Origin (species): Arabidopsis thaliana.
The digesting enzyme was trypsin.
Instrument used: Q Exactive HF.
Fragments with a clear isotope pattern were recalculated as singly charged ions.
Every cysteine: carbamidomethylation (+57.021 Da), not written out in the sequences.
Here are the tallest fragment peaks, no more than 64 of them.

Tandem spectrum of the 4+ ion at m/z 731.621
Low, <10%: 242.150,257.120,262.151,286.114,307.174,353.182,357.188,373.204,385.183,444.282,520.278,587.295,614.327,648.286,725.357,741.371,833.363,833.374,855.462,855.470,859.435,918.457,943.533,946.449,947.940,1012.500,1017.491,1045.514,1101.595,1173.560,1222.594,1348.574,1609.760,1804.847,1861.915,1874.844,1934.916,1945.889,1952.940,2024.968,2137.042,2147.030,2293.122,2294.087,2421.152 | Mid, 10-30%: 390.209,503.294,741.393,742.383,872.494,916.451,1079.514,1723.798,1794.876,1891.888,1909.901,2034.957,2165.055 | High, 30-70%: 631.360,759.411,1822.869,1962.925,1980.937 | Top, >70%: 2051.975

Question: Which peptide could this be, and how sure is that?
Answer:
#1 SATNHHGQIVQGNHQGGVSAALQQIQSR (very strong)

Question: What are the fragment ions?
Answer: 242.150 (internal QI) | 262.151 (y(2)) | 307.174 (y(5)-18^2) | 390.209 (y(3)) | 503.294 (y(4)) | 587.295 (b(11)^2) | 614.327 (y(5)-17) | 648.286 (b(6)) | 741.393 (y(6)-18) | 742.383 (y(6)-17) | 759.411 (y(6)) | 833.363 (b(8)) | 855.470 (y(7)-17) | 872.494 (y(7)) | 918.457 (a(9)) | 943.533 (y(8)) | 946.449 (b(9)) | 1017.491 (b(21)-18^2) | 1045.514 (b(10)) | 1101.595 (y(10)) | 1609.760 (b(15)) | 1723.798 (b(17)) | 1794.876 (a(18)) | 1804.847 (b(18)-18) | 1822.869 (b(18)) | 1861.915 (y(18)-17) | 1891.888 (b(19)-18) | 1909.901 (b(19)) | 1952.940 (a(20)) | 1962.925 (b(20)-18) | 1980.937 (b(20)) | 2034.957 (b(21)-17) | 2051.975 (b(21)) | 2147.030 (b(22)-18) | 2165.055 (b(22)) | 2293.122 (b(23))